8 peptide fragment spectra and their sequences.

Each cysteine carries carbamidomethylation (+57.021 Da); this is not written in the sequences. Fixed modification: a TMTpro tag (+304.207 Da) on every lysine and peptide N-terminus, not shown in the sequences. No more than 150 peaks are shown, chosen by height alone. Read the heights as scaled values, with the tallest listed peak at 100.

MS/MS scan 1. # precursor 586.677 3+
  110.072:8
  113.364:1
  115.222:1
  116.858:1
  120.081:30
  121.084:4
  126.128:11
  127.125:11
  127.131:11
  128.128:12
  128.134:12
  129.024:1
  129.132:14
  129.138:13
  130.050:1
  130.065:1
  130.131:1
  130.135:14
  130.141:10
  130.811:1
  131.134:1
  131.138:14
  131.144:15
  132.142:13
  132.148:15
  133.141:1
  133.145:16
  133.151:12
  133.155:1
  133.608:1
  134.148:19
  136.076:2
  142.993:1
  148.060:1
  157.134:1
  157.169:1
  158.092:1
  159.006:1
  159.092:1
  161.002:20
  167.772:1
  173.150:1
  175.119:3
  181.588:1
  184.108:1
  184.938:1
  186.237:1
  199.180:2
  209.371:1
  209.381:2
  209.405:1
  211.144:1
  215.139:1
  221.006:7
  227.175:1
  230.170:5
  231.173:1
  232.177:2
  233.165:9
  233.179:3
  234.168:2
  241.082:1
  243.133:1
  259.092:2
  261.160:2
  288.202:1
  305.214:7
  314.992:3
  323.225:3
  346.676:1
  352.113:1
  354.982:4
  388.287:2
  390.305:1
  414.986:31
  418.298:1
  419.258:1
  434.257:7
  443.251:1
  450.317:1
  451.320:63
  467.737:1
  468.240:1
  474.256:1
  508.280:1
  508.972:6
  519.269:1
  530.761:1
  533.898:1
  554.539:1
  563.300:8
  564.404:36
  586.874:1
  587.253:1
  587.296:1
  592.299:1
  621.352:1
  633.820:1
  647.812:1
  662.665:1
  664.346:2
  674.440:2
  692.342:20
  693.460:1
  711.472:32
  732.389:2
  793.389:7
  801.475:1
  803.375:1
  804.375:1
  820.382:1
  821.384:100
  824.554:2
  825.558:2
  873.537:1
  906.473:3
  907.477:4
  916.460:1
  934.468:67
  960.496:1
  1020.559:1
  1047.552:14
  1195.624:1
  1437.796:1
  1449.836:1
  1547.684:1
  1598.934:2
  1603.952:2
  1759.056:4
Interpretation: EEEELIFLK
Assignment confidence: 99%
Alternatives: none found
Calculated monoisotopic mass: 1757.0108 Da | Taxon: Python bivittatus
Ions assigned: 451.320 y1 | 564.404 y2 | 711.472 y3 | 824.554 y4 | 434.257 b1 | 563.300 b2 | 692.342 b3 | 821.384 b4 | 934.468 b5 | 1047.552 b6 | 693.460 y3-H2O | 803.375 b4-H2O | 916.460 b5-H2O | 664.346 a3 | 793.389 a4 | 906.473 a5 | 199.180 internal-LI-CO | 215.139 internal-EL-CO | 227.175 internal-LI | 233.165 internal-IF-CO | 241.082 internal-EE-H2O | 243.133 internal-EL | 259.092 internal-EE | 261.160 internal-IF | 120.081 immonium F | 305.214 cleaved tag | 126.128 reporter ion | 127.125 reporter ion | 127.131 reporter ion | 128.128 reporter ion | 128.134 reporter ion | 129.132 reporter ion | 129.138 reporter ion | 130.131 reporter ion | 130.135 reporter ion | 130.141 reporter ion | 131.134 reporter ion | 131.138 reporter ion | 131.144 reporter ion | 132.142 reporter ion | 132.148 reporter ion | 133.141 reporter ion | 133.145 reporter ion | 133.151 reporter ion | 133.155 reporter ion | 134.148 reporter ion | 121.084 immonium F isotope | 234.168 internal-IF-CO isotope

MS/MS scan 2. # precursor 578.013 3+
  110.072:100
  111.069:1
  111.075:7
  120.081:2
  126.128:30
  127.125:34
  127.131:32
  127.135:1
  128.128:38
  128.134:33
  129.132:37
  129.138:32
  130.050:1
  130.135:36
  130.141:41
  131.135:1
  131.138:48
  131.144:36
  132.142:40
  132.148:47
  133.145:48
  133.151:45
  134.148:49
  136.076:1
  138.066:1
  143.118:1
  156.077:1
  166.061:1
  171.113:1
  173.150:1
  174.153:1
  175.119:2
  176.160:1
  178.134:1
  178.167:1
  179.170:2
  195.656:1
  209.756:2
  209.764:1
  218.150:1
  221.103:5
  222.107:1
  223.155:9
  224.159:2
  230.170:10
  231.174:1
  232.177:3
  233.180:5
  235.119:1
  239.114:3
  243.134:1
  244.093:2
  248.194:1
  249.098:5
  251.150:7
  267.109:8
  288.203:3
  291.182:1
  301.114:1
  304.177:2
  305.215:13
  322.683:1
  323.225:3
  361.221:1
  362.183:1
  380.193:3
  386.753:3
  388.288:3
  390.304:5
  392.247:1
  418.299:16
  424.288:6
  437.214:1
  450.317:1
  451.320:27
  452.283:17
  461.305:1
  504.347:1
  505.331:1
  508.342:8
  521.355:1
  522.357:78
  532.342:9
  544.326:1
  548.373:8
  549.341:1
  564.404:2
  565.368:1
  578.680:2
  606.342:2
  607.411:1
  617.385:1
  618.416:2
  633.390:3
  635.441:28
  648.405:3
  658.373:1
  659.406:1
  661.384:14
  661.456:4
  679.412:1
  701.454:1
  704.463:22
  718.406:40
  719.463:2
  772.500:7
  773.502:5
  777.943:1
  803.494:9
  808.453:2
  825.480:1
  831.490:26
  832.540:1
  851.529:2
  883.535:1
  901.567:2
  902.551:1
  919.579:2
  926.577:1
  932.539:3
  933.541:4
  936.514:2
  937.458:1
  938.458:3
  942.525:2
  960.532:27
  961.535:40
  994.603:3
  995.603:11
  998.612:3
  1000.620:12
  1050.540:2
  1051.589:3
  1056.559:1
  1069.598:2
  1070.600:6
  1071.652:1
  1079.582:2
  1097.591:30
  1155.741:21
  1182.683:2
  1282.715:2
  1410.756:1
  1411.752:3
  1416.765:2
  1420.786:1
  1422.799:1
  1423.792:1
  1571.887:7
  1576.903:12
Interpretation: INEGLEHIAK
Assignment confidence: 99%
Alternatives: none found
Calculated monoisotopic mass: 1731.0176 Da | Taxon: Python bivittatus
Ions assigned: 451.320 y1 | 522.357 y2 | 635.441 y3 | 772.500 y4 | 386.753 y4++ | 1071.652 y7 | 418.299 b1 | 532.342 b2 | 661.384 b3 | 718.406 b4 | 831.490 b5 | 960.532 b6 | 1097.591 b7 | 505.331 y2-NH3 | 618.416 y3-NH3 | 883.535 y5-H2O | 1182.683 y8-H2O | 942.525 b6-H2O | 1079.582 b7-H2O | 390.304 a1 | 504.347 a2 | 633.390 a3 | 803.494 a5 | 932.539 a6 | 1069.598 a7 | 143.118 internal-GL-CO | 171.113 internal-GL | 223.155 internal-HI-CO | 239.114 internal-EH-CO | 243.134 internal-LE | 244.093 internal-NE | 249.098 internal-EH-H2O | 251.150 internal-HI | 267.109 internal-EH | 301.114 internal-NEG | 362.183 internal-LEH-H2O | 380.193 internal-LEH | 437.214 internal-GLEH | 110.072 immonium H | 305.215 cleaved tag | 126.128 reporter ion | 127.125 reporter ion | 127.131 reporter ion | 127.135 reporter ion | 128.128 reporter ion | 128.134 reporter ion | 129.132 reporter ion | 129.138 reporter ion | 130.135 reporter ion | 130.141 reporter ion | 131.135 reporter ion | 131.138 reporter ion | 131.144 reporter ion | 132.142 reporter ion | 132.148 reporter ion | 133.145 reporter ion | 133.151 reporter ion | 134.148 reporter ion | 111.075 immonium H isotope | 224.159 internal-HI-CO isotope | 773.502 y4 isotope

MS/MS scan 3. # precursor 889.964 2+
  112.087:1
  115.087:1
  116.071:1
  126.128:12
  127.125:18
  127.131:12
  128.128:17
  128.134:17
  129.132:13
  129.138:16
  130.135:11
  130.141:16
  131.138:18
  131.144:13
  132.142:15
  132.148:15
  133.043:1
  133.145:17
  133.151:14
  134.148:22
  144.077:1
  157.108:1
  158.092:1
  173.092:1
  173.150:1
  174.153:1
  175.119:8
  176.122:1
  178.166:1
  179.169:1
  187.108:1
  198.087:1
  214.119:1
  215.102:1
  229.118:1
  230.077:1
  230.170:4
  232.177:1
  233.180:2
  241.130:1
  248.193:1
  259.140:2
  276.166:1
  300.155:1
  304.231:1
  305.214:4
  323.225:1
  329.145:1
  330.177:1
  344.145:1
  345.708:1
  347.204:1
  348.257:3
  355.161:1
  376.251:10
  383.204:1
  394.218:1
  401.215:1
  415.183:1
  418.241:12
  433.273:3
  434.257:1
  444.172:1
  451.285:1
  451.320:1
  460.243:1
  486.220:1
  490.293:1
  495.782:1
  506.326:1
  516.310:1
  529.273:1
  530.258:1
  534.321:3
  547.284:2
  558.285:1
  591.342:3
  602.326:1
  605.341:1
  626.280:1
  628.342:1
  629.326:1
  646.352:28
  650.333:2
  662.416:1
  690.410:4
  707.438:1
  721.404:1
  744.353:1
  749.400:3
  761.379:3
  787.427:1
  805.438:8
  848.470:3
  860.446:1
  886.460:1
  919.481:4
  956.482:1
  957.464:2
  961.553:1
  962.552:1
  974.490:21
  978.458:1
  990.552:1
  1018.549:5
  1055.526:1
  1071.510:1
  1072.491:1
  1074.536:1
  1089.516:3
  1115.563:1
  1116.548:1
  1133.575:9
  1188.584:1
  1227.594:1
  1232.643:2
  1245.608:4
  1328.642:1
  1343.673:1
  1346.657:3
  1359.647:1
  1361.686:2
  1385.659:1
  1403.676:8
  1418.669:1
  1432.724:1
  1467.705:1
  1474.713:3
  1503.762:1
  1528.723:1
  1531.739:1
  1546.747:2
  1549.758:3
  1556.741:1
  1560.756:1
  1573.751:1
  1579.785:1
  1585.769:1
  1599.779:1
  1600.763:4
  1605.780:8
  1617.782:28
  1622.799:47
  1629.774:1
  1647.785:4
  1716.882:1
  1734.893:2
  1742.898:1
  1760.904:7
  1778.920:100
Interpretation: AGTGVDNVDVEAATR
Assignment confidence: 99%
Alternatives: none found
Calculated monoisotopic mass: 1777.9131 Da | Taxon: Python bivittatus
Ions assigned: 175.119 y1 | 276.166 y2 | 347.204 y3 | 418.241 y4 | 547.284 y5 | 646.352 y6 | 761.379 y7 | 860.446 y8 | 974.490 y9 | 1089.516 y10 | 1188.584 y11 | 1245.608 y12 | 1346.657 y13 | 1403.676 y14 | 376.251 b1 | 433.273 b2 | 534.321 b3 | 591.342 b4 | 690.410 b5 | 805.438 b6 | 919.481 b7 | 1018.549 b8 | 1133.575 b9 | 1232.643 b10 | 1361.686 b11 | 1432.724 b12 | 1503.762 b13 | 157.108 y1-H2O | 158.092 y1-NH3 | 259.140 y2-NH3 | 330.177 y3-NH3 | 401.215 y4-NH3 | 529.273 y5-H2O | 530.258 y5-NH3 | 628.342 y6-H2O | 629.326 y6-NH3 | 744.353 y7-NH3 | 956.482 y9-H2O | 957.464 y9-NH3 | 1071.510 y10-H2O | 1072.491 y10-NH3 | 1227.594 y12-H2O | 1328.642 y13-H2O | 1385.659 y14-H2O | 516.310 b3-H2O | 787.427 b6-H2O | 1115.563 b9-H2O | 1116.548 b9-NH3 | 1343.673 b11-H2O | 348.257 a1 | 506.326 a3 | 662.416 a5 | 990.552 a8 | 1778.920 prec | 173.092 internal-AT | 187.108 internal-VD-CO | 214.119 internal-NV | 215.102 internal-VD | 229.118 internal-VE | 230.077 internal-DN | 300.155 internal-VEA | 329.145 internal-VDN | 344.145 internal-DVE | 415.183 internal-DVEA | 444.172 internal-DNVD | 112.087 immonium R-NH3 | 305.214 cleaved tag | 126.128 reporter ion | 127.125 reporter ion | 127.131 reporter ion | 128.128 reporter ion | 128.134 reporter ion | 129.132 reporter ion | 129.138 reporter ion | 130.135 reporter ion | 130.141 reporter ion | 131.138 reporter ion | 131.144 reporter ion | 132.142 reporter ion | 132.148 reporter ion | 133.145 reporter ion | 133.151 reporter ion | 134.148 reporter ion | 176.122 y1 isotope

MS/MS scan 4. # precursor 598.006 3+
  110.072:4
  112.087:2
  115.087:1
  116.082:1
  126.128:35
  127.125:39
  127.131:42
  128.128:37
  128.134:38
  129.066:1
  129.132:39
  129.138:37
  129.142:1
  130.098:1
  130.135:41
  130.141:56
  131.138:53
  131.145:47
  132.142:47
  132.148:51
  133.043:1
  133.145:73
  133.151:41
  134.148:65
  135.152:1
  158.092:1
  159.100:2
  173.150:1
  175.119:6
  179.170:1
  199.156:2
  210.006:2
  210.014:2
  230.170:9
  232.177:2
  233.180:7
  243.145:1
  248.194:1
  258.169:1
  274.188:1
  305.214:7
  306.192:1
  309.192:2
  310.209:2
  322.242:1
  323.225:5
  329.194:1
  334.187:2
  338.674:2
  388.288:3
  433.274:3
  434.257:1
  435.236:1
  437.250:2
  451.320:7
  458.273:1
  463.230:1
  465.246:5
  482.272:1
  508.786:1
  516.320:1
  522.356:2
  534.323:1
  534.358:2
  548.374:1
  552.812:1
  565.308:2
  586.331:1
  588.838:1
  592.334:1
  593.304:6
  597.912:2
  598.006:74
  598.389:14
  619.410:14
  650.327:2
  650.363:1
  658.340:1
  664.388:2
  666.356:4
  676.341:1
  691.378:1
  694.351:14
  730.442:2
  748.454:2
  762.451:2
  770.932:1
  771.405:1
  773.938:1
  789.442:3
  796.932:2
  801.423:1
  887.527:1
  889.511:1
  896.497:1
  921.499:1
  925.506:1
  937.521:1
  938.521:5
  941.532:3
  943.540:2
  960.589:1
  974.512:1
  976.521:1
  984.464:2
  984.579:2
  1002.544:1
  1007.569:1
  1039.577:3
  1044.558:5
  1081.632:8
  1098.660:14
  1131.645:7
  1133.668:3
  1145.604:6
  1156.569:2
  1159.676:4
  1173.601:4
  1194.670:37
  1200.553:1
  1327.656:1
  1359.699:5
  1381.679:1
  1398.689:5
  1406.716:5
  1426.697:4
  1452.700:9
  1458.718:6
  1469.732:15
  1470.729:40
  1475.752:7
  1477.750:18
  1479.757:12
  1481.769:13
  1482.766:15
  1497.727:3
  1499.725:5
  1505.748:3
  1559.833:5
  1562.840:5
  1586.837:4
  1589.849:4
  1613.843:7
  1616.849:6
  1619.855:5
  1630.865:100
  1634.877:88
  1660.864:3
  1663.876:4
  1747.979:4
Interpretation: CQTPPREPAK
Assignment confidence: 99%
Alternatives: none found
Calculated monoisotopic mass: 1790.9958 Da | Taxon: Python bivittatus
Ions assigned: 451.320 y1 | 522.356 y2 | 619.410 y3 | 310.209 y3++ | 748.454 y4 | 1098.660 y7 | 664.388 y9++ | 465.246 b1 | 593.304 b2 | 694.351 b3 | 1044.558 b6 | 1173.601 b7 | 730.442 y4-H2O | 887.527 y5-NH3 | 984.579 y6-NH3 | 1081.632 y7-NH3 | 676.341 b3-H2O | 1156.569 b7-NH3 | 437.250 a1 | 565.308 a2 | 666.356 a3 | 1145.604 a7 | 592.334 prec-NH3+++ | 598.006 prec+++ | 112.087 immonium R-NH3 | 133.043 immonium C(cam) | 305.214 cleaved tag | 126.128 reporter ion | 127.125 reporter ion | 127.131 reporter ion | 128.128 reporter ion | 128.134 reporter ion | 129.132 reporter ion | 129.138 reporter ion | 129.142 reporter ion | 130.135 reporter ion | 130.141 reporter ion | 131.138 reporter ion | 131.145 reporter ion | 132.142 reporter ion | 132.148 reporter ion | 133.145 reporter ion | 133.151 reporter ion | 134.148 reporter ion | 135.152 reporter ion

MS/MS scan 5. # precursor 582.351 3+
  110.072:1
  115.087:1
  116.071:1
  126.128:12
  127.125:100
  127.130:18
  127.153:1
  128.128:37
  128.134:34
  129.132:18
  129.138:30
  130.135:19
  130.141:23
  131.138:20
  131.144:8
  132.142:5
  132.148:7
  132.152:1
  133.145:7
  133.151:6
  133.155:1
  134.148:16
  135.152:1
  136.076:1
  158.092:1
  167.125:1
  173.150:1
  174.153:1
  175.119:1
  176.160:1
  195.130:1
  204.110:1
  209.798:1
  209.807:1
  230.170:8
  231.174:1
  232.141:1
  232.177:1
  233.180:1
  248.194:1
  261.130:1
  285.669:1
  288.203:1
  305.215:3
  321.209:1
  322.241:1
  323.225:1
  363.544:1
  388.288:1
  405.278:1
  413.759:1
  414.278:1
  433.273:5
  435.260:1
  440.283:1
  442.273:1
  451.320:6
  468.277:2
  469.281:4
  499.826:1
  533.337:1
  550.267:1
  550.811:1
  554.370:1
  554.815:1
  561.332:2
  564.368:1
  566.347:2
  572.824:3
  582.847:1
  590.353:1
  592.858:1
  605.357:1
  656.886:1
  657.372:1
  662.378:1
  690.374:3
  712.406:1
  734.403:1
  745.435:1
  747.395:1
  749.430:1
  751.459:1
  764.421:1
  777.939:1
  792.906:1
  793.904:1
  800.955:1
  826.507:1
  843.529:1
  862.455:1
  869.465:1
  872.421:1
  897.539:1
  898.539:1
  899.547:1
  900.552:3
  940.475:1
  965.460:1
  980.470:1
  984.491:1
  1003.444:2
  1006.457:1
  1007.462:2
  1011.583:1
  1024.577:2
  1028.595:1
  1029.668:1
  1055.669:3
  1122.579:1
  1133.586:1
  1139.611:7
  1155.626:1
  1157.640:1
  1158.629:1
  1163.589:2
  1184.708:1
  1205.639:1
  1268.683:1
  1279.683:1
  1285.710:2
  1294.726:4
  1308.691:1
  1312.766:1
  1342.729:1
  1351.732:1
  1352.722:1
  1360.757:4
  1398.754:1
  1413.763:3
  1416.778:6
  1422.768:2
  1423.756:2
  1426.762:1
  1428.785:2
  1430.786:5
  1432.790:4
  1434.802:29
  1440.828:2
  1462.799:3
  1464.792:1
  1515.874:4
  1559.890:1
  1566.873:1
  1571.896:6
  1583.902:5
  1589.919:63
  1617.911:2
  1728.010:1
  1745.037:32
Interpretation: QQEGKDK
Assignment confidence: 90%
Alternatives: none found
Calculated monoisotopic mass: 1744.0301 Da | Taxon: Python bivittatus
Ions assigned: 451.320 y1 | 566.347 y2 | 499.826 y3++ | 1055.669 y4 | 1184.708 y5 | 592.858 y5++ | 1312.766 y6 | 656.886 y6++ | 433.273 b1 | 561.332 b2 | 690.374 b3 | 747.395 b4 | 590.353 b5++ | 1294.726 b6 | 405.278 a1 | 533.337 a2 | 662.378 a3 | 1745.037 prec | 305.215 cleaved tag | 126.128 reporter ion | 127.125 reporter ion | 127.130 reporter ion | 128.128 reporter ion | 128.134 reporter ion | 129.132 reporter ion | 129.138 reporter ion | 130.135 reporter ion | 130.141 reporter ion | 131.138 reporter ion | 131.144 reporter ion | 132.142 reporter ion | 132.148 reporter ion | 132.152 reporter ion | 133.145 reporter ion | 133.151 reporter ion | 133.155 reporter ion | 134.148 reporter ion | 135.152 reporter ion

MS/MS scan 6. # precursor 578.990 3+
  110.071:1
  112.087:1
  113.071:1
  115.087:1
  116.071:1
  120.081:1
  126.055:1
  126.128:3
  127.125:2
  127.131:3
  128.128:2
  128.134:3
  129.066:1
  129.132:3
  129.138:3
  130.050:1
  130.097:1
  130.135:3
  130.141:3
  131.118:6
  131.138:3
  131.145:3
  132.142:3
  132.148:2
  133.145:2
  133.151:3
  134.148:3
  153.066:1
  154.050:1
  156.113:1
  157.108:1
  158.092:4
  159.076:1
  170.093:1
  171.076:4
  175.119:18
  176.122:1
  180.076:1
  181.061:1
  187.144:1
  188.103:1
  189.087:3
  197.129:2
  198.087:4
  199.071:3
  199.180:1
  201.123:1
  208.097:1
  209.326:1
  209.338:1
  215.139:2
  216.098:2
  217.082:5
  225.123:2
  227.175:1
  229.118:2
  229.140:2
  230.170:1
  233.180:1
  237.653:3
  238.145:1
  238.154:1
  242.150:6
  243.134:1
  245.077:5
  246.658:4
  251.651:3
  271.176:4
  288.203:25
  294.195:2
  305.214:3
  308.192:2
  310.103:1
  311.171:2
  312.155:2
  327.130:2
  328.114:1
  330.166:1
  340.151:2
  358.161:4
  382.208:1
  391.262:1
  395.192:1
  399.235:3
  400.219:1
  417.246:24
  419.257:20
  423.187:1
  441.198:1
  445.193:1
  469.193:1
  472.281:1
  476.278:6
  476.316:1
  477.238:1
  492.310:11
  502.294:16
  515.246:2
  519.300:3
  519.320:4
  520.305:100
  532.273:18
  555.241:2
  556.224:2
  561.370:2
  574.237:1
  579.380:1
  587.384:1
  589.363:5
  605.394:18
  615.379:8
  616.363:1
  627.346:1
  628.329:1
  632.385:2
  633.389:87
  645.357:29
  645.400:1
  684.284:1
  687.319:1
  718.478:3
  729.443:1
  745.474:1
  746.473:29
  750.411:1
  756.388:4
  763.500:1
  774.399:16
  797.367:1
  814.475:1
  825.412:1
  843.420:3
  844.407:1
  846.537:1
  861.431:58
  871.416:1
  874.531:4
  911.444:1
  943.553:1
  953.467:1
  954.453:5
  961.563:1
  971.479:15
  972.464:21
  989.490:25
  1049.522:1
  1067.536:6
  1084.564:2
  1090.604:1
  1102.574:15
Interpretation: NTLLQSELDELR
Assignment confidence: 99%
Alternatives: none found
Calculated monoisotopic mass: 1733.9484 Da | Taxon: Python bivittatus
Ions assigned: 175.119 y1 | 288.203 y2 | 417.246 y3 | 532.273 y4 | 645.357 y5 | 774.399 y6 | 861.431 y7 | 989.490 y8 | 1102.574 y9 | 419.257 b1 | 520.305 b2 | 633.389 b3 | 746.473 b4 | 874.531 b5 | 961.563 b6 | 1090.604 b7 | 157.108 y1-H2O | 158.092 y1-NH3 | 271.176 y2-NH3 | 399.235 y3-H2O | 400.219 y3-NH3 | 515.246 y4-NH3 | 627.346 y5-H2O | 628.329 y5-NH3 | 756.388 y6-H2O | 843.420 y7-H2O | 844.407 y7-NH3 | 971.479 y8-H2O | 972.464 y8-NH3 | 1084.564 y9-H2O | 502.294 b2-H2O | 615.379 b3-H2O | 616.363 b3-NH3 | 729.443 b4-NH3 | 943.553 b6-H2O | 391.262 a1 | 492.310 a2 | 605.394 a3 | 718.478 a4 | 846.537 a5 | 187.144 internal-TL-CO | 188.103 internal-QS-CO | 189.087 internal-SE-CO | 197.129 internal-TL-H2O | 198.087 internal-QS-H2O | 199.071 internal-SE-H2O | 199.180 internal-LL-CO | 201.123 internal-LD-CO | 215.139 internal-TL | 216.098 internal-QS | 217.082 internal-SE | 225.123 internal-EL-H2O | 227.175 internal-LL | 229.118 internal-LD | 242.150 internal-LQ | 243.134 internal-EL | 245.077 internal-DE | 312.155 internal-SEL-H2O | 330.166 internal-SEL | 340.151 internal-ELD-H2O | 358.161 internal-ELD | 445.193 internal-SELD | 112.087 immonium R-NH3 | 305.214 cleaved tag | 126.128 reporter ion | 127.125 reporter ion | 127.131 reporter ion | 128.128 reporter ion | 128.134 reporter ion | 129.132 reporter ion | 129.138 reporter ion | 130.135 reporter ion | 130.141 reporter ion | 131.138 reporter ion | 131.145 reporter ion | 132.142 reporter ion | 132.148 reporter ion | 133.145 reporter ion | 133.151 reporter ion | 134.148 reporter ion | 176.122 y1 isotope

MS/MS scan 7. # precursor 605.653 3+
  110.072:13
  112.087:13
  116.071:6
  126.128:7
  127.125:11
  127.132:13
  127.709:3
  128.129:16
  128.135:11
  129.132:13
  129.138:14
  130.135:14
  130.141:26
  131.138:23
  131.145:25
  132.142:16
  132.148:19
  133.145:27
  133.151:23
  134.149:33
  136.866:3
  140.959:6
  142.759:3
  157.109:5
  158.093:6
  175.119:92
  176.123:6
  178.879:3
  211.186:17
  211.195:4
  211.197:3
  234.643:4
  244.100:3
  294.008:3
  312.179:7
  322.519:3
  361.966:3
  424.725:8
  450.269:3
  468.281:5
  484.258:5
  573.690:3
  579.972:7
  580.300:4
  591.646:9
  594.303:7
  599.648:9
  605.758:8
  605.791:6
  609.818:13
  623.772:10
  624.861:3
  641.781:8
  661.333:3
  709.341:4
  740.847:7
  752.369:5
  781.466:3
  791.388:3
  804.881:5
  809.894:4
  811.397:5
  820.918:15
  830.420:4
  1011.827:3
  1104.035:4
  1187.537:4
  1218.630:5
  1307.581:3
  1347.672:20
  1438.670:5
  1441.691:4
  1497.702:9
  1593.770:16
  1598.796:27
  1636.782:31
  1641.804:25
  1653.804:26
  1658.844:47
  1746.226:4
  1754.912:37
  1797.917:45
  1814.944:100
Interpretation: EREEQIEEHRR
Assignment confidence: 90%
Alternatives: none found
Calculated monoisotopic mass: 1813.9356 Da | Taxon: Python bivittatus
Ions assigned: 175.119 y1 | 468.281 y3 | 234.643 y3++ | 484.258 y7++ | 424.725 b4++ | 1218.630 b7 | 609.818 b7++ | 1347.672 b8 | 820.918 b10++ | 157.109 y1-H2O | 158.093 y1-NH3 | 450.269 y3-H2O | 709.341 y5-NH3 | 599.648 prec-H2O+++ | 1814.944 prec | 110.072 immonium H | 112.087 immonium R-NH3 | 126.128 reporter ion | 127.125 reporter ion | 127.132 reporter ion | 128.129 reporter ion | 128.135 reporter ion | 129.132 reporter ion | 129.138 reporter ion | 130.135 reporter ion | 130.141 reporter ion | 131.138 reporter ion | 131.145 reporter ion | 132.142 reporter ion | 132.148 reporter ion | 133.145 reporter ion | 133.151 reporter ion | 134.149 reporter ion | 176.123 y1 isotope

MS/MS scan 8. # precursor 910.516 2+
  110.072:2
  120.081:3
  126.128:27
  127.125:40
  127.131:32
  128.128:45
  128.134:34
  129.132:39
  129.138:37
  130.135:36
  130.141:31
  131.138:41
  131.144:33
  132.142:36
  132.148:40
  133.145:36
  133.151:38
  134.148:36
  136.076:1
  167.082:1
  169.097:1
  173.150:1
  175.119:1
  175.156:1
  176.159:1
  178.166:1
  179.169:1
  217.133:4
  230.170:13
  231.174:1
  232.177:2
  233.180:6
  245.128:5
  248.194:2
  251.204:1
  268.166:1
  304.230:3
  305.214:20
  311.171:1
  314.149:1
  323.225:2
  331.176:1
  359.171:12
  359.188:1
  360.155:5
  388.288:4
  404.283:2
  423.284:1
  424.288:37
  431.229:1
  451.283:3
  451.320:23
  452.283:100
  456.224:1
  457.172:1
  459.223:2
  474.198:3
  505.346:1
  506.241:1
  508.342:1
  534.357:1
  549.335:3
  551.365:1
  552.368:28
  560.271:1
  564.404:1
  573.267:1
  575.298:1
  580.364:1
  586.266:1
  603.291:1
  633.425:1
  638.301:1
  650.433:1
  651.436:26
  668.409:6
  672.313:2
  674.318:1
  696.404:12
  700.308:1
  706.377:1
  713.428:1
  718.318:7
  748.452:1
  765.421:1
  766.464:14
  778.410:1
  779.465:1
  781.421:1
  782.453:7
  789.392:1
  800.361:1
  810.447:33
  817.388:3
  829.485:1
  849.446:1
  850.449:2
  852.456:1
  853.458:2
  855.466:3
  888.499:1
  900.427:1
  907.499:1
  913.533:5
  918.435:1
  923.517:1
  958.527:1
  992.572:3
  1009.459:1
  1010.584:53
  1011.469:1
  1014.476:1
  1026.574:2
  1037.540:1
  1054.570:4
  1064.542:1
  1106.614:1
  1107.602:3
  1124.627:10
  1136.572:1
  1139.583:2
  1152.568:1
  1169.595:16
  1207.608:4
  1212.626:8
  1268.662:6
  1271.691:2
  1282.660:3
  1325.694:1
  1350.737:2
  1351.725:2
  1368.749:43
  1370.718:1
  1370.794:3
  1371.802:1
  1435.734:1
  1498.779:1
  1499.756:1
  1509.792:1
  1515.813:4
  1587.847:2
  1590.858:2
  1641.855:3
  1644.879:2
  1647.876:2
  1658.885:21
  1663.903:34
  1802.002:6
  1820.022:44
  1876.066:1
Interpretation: FPFNPFDVTK
Assignment confidence: 99%
Alternatives: none found
Calculated monoisotopic mass: 1819.0166 Da | Taxon: Python bivittatus
Ions assigned: 451.320 y1 | 552.368 y2 | 651.436 y3 | 766.464 y4 | 913.533 y5 | 1010.584 y6 | 1124.627 y7 | 1271.691 y8 | 1368.749 y9 | 452.283 b1 | 549.335 b2 | 696.404 b3 | 810.447 b4 | 907.499 b5 | 1054.570 b6 | 1169.595 b7 | 1268.662 b8 | 534.357 y2-H2O | 633.425 y3-H2O | 748.452 y4-H2O | 992.572 y6-H2O | 1106.614 y7-H2O | 1107.602 y7-NH3 | 1350.737 y9-H2O | 1037.540 b6-NH3 | 1152.568 b7-NH3 | 424.288 a1 | 668.409 a3 | 782.453 a4 | 1026.574 a6 | 1820.022 prec | 217.133 internal-PF-CO | 245.128 internal-PF | 359.171 internal-PFN | 360.155 internal-PFD | 456.224 internal-PFNP | 459.223 internal-PFDV | 474.198 internal-NPFD | 506.241 internal-FNPF | 560.271 internal-PFDVT | 603.291 internal-PFNPF | 718.318 internal-PFNPFD | 120.081 immonium F | 305.214 cleaved tag | 126.128 reporter ion | 127.125 reporter ion | 127.131 reporter ion | 128.128 reporter ion | 128.134 reporter ion | 129.132 reporter ion | 129.138 reporter ion | 130.135 reporter ion | 130.141 reporter ion | 131.138 reporter ion | 131.144 reporter ion | 132.142 reporter ion | 132.148 reporter ion | 133.145 reporter ion | 133.151 reporter ion | 134.148 reporter ion

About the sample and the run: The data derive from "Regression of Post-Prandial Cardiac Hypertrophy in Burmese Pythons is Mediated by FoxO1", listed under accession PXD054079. Sample: Python bivittatus. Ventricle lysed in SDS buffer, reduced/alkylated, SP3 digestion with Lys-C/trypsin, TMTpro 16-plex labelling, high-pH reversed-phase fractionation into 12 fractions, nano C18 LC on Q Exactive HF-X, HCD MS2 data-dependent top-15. Peptides were produced with trypsin as the protease. Data acquired on Q Exactive HF-X. Fragments with a clear isotope pattern were recalculated as singly charged ions.